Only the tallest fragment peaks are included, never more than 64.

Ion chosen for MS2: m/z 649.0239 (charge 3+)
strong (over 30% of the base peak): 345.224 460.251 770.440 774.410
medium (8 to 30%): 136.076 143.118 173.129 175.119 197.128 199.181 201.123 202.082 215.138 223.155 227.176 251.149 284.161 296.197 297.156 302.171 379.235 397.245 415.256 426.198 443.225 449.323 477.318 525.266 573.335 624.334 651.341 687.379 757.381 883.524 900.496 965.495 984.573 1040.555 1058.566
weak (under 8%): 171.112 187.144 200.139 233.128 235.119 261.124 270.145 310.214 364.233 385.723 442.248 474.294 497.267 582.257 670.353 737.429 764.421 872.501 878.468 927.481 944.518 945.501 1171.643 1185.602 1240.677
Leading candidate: IILHPYYTGLSNIN[Deamidated]GIR (0.99)
Intensity explained: 58%
Cleavages seen: 12 of 16
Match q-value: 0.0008
Protein: Peptidase S1 domain-containing protein (DPMN_149688, A0A9D4FGA7)
Location: 269-285
Taxon: Dreissena polymorpha
Measured neutral mass: 1944.050 Da
Fragment assignments: 175.119 [y1], 345.224 [y3], 460.251 [y4], 573.335 [y5], 687.379 [y6], 774.410 [y7], 944.518 [y9], 227.176 [b2], 477.318 [b4], 737.429 [b6], 900.496 [b7], 1058.566 [b9], 1171.643 [b10], 443.225 [y4-NH3], 670.353 [y6-NH3], 757.381 [y7-NH3], 927.481 [y9-NH3], 1040.555 [b9-H2O], 1240.677 [b11-H2O], 199.181 [a2], 449.323 [a4], 872.501 [a7], 143.118 [int GL-CO], 171.112 [int GL], 173.129 [int LS-CO], 201.123 [int LS], 202.082 [int SN], 223.155 [int LH-CO], 233.128 [int PY-CO], 235.119 [int HP], 251.149 [int LH], 261.124 [int PY], 364.233 [int ILH], 582.257 [int PYYTG], 136.076 [immonium Y]

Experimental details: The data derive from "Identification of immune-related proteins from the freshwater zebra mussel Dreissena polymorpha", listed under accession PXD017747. In terms of species, the sample is from Dreissena polymorpha. Digestion was done with trypsin. Spectra from Q Exactive HF.